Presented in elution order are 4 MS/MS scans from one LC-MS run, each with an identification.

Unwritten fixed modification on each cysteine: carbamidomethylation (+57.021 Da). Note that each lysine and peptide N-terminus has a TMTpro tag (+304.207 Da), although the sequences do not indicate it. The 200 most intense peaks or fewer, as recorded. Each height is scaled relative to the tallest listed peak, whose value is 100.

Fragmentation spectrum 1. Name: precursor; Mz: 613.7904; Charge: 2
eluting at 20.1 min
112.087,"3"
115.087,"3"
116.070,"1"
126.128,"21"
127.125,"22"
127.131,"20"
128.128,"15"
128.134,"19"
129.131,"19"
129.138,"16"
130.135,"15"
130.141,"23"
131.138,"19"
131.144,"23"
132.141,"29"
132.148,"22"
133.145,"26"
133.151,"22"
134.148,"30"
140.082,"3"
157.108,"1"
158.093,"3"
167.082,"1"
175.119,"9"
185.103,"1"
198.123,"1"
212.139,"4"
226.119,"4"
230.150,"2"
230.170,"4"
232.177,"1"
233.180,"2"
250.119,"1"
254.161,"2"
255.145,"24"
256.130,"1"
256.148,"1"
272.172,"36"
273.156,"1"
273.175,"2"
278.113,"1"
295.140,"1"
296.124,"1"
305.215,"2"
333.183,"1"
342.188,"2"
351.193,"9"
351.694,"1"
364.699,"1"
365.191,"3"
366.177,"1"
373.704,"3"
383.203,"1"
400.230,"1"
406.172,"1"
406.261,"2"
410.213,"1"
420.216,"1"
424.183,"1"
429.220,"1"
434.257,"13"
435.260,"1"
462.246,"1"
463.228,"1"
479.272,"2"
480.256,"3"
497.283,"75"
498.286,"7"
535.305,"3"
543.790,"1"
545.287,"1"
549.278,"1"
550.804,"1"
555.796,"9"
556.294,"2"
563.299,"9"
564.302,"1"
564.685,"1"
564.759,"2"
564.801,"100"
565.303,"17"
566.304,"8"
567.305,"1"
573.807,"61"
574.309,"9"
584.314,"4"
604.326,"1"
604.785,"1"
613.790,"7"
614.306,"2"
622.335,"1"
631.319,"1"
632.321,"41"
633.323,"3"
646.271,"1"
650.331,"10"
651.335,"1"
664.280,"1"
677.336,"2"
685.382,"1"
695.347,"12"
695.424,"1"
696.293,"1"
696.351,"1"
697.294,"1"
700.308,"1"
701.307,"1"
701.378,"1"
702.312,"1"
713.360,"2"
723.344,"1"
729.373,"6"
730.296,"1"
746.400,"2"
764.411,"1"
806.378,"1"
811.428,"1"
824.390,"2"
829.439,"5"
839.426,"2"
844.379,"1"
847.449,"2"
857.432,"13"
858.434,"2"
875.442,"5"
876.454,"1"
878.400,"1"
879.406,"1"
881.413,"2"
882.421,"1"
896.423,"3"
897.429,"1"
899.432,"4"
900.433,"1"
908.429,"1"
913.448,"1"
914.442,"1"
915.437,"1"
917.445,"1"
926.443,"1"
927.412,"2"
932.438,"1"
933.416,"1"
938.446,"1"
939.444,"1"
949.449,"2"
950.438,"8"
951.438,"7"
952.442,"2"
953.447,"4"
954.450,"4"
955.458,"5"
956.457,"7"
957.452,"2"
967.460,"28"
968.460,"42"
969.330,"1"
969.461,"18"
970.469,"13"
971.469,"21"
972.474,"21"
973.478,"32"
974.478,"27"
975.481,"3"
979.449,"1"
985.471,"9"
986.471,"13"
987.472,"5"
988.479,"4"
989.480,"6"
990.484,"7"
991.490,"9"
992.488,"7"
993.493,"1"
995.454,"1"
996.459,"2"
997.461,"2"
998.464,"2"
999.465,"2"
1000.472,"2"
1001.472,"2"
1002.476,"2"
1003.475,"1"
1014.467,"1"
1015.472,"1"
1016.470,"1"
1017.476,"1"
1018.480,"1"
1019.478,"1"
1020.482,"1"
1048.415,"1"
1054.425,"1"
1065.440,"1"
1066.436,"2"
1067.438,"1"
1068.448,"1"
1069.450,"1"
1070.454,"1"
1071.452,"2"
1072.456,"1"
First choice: EES(+79.97)PQPR 0.99
Formula: C42[13C]7H81N12[15N]2O20P | Mass error: -0.2 ppm | Intensity explained: 57% | Residues whose order the peaks leave open: none
Interpreted peaks: 112.087 imm(R-17), 126.128 reporter ion, 127.125 reporter ion, 127.131 reporter ion, 128.128 reporter ion, 128.134 reporter ion, 129.131 reporter ion, 129.138 reporter ion, 130.135 reporter ion, 130.141 reporter ion, 131.138 reporter ion, 131.144 reporter ion, 132.141 reporter ion, 132.148 reporter ion, 133.145 reporter ion, 133.151 reporter ion, 134.148 reporter ion, 157.108 y1-18, 158.093 y1-17, 175.119 y1, 198.123 PQ-28 internal, 226.119 PQ internal, 254.161 y2-18, 255.145 y2-17, 256.148 y2-17 iso1, 272.172 y2, 273.175 y2 iso1, 305.215 intact tag, 383.203 y3-17, 400.230 y3, 406.261 a1, 434.257 b1, 435.260 b1 iso1, 479.272 y4-18, 480.256 y4-17, 497.283 y4, 498.286 y4 iso1, 535.305 a2, 545.287 b2-18, 563.299 b2, 564.302 b2 iso1, 564.801 parent-98^2+, 565.303 parent-98^2+ iso1, 604.785 parent-18^2+, 613.790 parent^2+, 632.321 b3-98, 633.323 b3-98 iso1, 646.271 y5-18, 664.280 y5, 695.347 y6-98, 696.351 y6-98 iso1, 729.373 b4-98, 730.296 b3, 857.432 b5-98, 858.434 b5-98 iso1

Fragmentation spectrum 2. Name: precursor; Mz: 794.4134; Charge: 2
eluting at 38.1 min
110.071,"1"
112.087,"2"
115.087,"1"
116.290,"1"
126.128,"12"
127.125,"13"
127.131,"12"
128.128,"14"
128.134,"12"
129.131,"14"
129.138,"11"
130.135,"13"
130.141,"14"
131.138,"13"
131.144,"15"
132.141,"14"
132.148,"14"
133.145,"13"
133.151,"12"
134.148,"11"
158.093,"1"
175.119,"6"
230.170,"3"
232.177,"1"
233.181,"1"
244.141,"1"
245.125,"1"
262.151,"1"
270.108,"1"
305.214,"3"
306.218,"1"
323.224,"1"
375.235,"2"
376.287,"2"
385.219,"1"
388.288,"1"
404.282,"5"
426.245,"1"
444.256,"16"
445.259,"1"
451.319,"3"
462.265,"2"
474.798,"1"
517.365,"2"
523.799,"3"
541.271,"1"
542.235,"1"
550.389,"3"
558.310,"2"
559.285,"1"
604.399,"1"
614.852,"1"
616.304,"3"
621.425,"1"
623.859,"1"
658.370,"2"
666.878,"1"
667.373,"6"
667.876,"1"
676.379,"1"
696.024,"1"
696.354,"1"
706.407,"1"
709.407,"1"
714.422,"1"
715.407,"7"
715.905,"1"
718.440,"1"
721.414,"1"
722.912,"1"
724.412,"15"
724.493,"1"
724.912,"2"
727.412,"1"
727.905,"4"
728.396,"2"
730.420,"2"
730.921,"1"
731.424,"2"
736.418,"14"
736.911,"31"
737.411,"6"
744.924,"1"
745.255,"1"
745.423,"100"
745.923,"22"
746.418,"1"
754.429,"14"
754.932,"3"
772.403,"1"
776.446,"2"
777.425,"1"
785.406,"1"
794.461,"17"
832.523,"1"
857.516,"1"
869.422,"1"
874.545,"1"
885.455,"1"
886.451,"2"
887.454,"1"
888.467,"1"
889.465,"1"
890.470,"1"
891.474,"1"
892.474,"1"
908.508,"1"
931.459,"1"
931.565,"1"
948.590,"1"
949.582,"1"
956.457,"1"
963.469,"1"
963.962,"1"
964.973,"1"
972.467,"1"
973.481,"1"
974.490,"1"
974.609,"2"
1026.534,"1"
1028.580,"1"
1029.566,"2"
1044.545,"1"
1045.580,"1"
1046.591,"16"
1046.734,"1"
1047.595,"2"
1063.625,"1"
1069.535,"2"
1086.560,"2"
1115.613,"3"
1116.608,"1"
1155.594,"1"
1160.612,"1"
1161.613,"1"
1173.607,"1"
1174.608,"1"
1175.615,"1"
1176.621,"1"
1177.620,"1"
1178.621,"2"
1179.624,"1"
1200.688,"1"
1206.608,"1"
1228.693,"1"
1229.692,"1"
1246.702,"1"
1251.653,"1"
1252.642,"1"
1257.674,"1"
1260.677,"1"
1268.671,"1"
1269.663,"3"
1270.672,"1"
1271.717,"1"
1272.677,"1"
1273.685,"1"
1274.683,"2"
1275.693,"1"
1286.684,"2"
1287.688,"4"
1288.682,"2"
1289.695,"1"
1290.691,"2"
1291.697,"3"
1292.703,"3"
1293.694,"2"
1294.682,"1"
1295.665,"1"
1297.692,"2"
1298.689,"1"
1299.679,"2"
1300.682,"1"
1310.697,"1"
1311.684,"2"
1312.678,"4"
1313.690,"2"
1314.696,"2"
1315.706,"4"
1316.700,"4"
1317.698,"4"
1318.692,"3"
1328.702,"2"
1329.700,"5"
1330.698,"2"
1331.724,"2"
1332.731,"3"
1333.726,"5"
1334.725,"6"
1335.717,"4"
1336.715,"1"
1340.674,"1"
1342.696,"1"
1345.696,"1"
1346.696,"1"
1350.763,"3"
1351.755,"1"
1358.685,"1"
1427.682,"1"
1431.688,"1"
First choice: VLSNRGDS(+79.97)LSR 0.99
Formula: C56[13C]7H112N19[15N]2O24P | Mass error: +1.3 ppm | Intensity explained: 58% | Residues whose order the peaks leave open: none
Interpreted peaks: 112.087 imm(R-17), 126.128 reporter ion, 127.125 reporter ion, 127.131 reporter ion, 128.128 reporter ion, 128.134 reporter ion, 129.131 reporter ion, 129.138 reporter ion, 130.135 reporter ion, 130.141 reporter ion, 131.138 reporter ion, 131.144 reporter ion, 132.141 reporter ion, 132.148 reporter ion, 133.145 reporter ion, 133.151 reporter ion, 134.148 reporter ion, 158.093 y1-17, 175.119 y1, 244.141 y2-18, 245.125 y2-17, 262.151 y2, 305.214 intact tag, 306.218 intact tag iso1, 375.235 y3, 376.287 a1, 404.282 b1, 444.256 y4-98, 445.259 y4-98 iso1, 517.365 b2, 523.799 b7^2+, 542.235 y4, 558.310 b8-98^2+, 559.285 y5-98, 604.399 b3, 614.852 b9-98^2+, 616.304 y6-98, 658.370 b10-98^2+, 718.440 b4, 745.423 parent-98^2+, 745.923 parent-98^2+ iso1, 772.403 y7-98, 785.406 parent-18^2+, 857.516 b5-17, 874.545 b5, 886.451 y8-98, 887.454 y8-98 iso1, 931.565 b6, 973.481 y9-98, 974.490 y9-98 iso1, 1028.580 b7-18, 1029.566 b7-17, 1046.591 b7, 1047.595 b7 iso1, 1086.560 y10-98, 1115.613 b8-98, 1116.608 b8-98 iso1, 1228.693 b9-98, 1229.692 b9-98 iso1

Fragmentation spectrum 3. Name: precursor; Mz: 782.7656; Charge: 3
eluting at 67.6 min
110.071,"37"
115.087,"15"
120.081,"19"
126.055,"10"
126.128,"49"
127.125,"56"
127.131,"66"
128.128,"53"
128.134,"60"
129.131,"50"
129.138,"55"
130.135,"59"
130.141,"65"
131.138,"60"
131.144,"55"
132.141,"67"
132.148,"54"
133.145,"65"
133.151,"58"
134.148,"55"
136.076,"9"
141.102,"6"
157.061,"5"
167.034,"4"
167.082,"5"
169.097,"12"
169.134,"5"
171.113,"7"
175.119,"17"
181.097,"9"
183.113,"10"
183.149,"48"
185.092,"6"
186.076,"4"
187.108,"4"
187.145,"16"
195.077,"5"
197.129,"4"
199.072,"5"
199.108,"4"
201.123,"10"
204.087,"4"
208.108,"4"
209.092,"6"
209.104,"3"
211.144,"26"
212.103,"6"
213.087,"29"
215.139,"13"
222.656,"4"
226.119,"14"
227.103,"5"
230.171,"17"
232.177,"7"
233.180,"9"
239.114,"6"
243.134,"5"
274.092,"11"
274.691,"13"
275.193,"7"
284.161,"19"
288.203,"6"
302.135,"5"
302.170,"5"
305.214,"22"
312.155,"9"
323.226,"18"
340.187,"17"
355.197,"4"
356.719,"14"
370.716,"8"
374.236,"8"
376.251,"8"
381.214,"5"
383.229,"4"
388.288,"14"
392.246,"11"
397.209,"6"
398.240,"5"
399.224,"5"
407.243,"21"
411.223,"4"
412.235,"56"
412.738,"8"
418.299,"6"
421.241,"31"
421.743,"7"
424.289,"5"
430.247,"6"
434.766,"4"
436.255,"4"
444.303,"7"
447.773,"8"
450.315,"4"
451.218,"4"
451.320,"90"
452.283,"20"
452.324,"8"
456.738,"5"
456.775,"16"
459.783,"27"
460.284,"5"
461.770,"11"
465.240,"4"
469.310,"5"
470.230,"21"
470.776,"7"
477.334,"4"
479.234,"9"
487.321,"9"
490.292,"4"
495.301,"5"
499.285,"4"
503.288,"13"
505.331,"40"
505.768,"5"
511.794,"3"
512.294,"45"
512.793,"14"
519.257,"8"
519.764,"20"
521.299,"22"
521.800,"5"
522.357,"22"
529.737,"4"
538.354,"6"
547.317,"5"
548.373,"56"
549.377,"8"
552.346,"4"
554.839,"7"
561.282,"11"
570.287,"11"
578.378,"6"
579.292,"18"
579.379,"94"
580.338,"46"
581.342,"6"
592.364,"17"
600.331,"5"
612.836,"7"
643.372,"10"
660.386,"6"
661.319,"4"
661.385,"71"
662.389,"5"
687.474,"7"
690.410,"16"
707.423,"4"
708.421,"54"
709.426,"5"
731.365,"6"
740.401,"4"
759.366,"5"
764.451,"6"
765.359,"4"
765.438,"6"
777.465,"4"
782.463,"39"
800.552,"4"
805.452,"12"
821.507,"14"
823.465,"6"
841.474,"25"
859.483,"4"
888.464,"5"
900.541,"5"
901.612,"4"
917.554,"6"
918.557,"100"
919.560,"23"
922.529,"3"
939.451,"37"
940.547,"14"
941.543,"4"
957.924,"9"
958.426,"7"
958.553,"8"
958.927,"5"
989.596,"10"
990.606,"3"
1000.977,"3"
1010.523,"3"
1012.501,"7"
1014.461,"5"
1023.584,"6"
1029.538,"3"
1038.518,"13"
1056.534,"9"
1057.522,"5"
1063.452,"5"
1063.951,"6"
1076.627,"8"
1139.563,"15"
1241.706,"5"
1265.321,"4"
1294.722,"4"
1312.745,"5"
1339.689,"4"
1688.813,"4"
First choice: SLSS(+79.97)PTVTLSAPLEGAK 0.99
Formula: C88[13C]14H175N20[15N]4O35P | Mass error: +0.4 ppm | Intensity explained: 55% | Residues whose order the peaks leave open: P5-V7, T8-L9
Interpreted peaks: 126.128 reporter ion, 127.125 reporter ion, 127.131 reporter ion, 128.128 reporter ion, 128.134 reporter ion, 129.131 reporter ion, 129.138 reporter ion, 130.135 reporter ion, 130.141 reporter ion, 131.138 reporter ion, 131.144 reporter ion, 132.141 reporter ion, 132.148 reporter ion, 133.145 reporter ion, 133.151 reporter ion, 134.148 reporter ion, 284.161 TVT-18 internal, 302.170 TVT internal, 305.214 intact tag, 340.187 PLE internal, 392.246 b1, 397.209 PLEG internal, 399.224 PTVT internal, 411.223 APLE internal, 451.320 y1, 452.324 y1 iso1, 459.783 y6^2+, 460.284 y6^2+ iso1, 477.334 a2, 487.321 b2-18, 495.301 y7^2+, 505.331 b2, 522.357 y2, 579.379 y3, 592.364 b3, 661.385 b4-98, 662.389 b4-98 iso1, 690.410 y4-18, 708.421 y4, 709.426 y4 iso1, 731.365 a4, 759.366 b4, 821.507 y5, 859.483 b6-98, 900.541 y6-18, 918.557 y6, 919.560 y6 iso1, 939.451 b6-18, 958.553 b7-98, 989.596 y7, 990.606 y7 iso1, 1038.518 b7-18, 1056.534 b7, 1076.627 y8, 1139.563 b8-18, 1339.689 b10-18

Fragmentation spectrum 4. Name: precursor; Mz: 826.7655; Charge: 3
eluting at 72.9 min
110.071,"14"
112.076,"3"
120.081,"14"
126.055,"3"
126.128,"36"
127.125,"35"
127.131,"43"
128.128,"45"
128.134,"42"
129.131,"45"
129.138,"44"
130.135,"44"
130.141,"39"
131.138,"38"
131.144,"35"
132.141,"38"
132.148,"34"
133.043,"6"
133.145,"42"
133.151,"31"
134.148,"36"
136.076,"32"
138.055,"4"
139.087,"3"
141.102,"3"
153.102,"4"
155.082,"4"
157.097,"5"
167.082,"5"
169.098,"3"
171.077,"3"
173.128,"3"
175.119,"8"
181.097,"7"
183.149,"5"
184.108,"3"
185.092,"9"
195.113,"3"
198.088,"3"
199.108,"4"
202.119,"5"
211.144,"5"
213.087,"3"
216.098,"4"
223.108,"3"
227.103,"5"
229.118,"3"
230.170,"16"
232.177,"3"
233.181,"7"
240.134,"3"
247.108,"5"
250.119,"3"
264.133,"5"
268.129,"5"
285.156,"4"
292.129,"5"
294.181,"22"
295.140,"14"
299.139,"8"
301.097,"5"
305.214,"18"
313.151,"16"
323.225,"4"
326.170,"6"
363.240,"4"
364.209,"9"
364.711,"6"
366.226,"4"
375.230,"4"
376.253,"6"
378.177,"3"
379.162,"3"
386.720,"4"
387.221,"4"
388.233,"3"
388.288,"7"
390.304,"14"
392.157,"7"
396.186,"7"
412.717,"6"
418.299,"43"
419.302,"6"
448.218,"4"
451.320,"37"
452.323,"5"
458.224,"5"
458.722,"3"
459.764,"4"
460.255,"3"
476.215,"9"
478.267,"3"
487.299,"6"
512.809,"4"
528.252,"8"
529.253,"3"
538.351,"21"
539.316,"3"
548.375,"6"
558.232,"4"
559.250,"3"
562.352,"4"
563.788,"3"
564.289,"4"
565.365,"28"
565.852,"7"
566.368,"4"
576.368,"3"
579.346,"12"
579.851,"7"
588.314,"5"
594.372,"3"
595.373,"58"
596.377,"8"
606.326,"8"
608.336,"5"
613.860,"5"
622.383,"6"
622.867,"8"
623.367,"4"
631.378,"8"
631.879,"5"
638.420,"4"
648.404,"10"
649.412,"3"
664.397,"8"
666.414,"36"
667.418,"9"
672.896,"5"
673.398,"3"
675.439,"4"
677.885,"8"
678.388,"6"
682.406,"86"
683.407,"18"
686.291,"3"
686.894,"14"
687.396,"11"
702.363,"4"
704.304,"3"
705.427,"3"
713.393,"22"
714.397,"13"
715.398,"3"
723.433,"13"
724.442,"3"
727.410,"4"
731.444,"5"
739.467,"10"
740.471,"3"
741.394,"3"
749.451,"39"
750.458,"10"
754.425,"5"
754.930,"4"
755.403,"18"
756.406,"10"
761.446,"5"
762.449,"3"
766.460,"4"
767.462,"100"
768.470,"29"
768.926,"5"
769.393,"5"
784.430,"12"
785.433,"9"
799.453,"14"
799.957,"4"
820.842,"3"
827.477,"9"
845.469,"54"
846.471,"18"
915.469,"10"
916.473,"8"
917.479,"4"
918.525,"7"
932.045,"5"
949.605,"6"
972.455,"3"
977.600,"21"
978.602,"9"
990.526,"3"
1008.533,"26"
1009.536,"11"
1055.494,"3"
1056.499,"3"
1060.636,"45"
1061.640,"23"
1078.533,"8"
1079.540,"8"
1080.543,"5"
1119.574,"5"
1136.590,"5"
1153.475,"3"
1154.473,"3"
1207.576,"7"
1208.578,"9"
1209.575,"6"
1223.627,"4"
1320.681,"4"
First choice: IFTTPLT(+79.97)PSQYYSGSK 0.99
Formula: C99[13C]14H175N20[15N]4O35P | Mass error: +0.3 ppm | Intensity explained: 69% | Residues whose order the peaks leave open: P5-L6
Interpreted peaks: 120.081 imm(F), 126.128 reporter ion, 127.125 reporter ion, 127.131 reporter ion, 128.128 reporter ion, 128.134 reporter ion, 129.131 reporter ion, 129.138 reporter ion, 130.135 reporter ion, 130.141 reporter ion, 131.138 reporter ion, 131.144 reporter ion, 132.141 reporter ion, 132.148 reporter ion, 133.145 reporter ion, 133.151 reporter ion, 134.148 reporter ion, 136.076 imm(Y), 157.097 PS-28 internal, 167.082 PS-18 internal, 181.097 TP-18 internal, 183.149 PL-28 internal, 185.092 PS internal, 198.088 SQ-18 internal, 199.108 TP internal, 211.144 PL internal, 216.098 SQ internal, 264.133 QY-28 internal, 292.129 QY internal, 295.140 PSQ-18 internal, 305.214 intact tag, 313.151 PSQ internal, 379.162 SQY internal, 390.304 a1, 392.157 PLT(+79.97) internal, 418.299 b1, 419.302 b1 iso1, 451.320 y1, 452.323 y1 iso1, 476.215 PSQY internal, 538.351 y2, 565.365 b2, 566.368 b2 iso1, 595.373 y3, 596.377 y3 iso1, 638.420 a3, 648.404 b3-18, 649.412 b3-18 iso1, 664.397 y4-18, 666.414 b3, 667.418 b3 iso1, 682.406 y4, 683.407 y4 iso1, 702.363 y10-98^2+, 704.304 PLT(+79.97)PSQ internal, 739.467 a4, 740.471 a4 iso1, 749.451 b4-18, 750.458 b4-18 iso1, 767.462 b4, 768.470 b4 iso1, 845.469 y5, 846.471 y5 iso1, 949.605 a6, 977.600 b6, 978.602 b6 iso1, 990.526 y6-18, 1008.533 y6, 1009.536 y6 iso1, 1060.636 b7-98, 1061.640 b7-98 iso1, 1119.574 y7-17, 1136.590 y7, 1223.627 y8, 1320.681 y9

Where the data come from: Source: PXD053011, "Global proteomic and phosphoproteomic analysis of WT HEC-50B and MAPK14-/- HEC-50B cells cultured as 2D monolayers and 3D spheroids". Derived from Homo sapiens. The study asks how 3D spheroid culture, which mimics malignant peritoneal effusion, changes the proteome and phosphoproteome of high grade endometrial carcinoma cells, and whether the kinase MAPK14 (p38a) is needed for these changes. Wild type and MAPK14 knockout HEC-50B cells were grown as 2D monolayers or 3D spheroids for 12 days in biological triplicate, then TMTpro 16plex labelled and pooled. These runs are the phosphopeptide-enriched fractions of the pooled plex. Experimental condition: strain: HEC-50B; material: cells; time: 12 days culture; extract: phosphopeptides (Fe-NTA enrichment); mixed conditions: wild type and MAPK14 knockout, 2D monolayer and 3D spheroid; fraction: 1. The digesting enzyme was trypsin. Spectra were acquired by HCD fragmentation; the instrument was Orbitrap Exploris 480.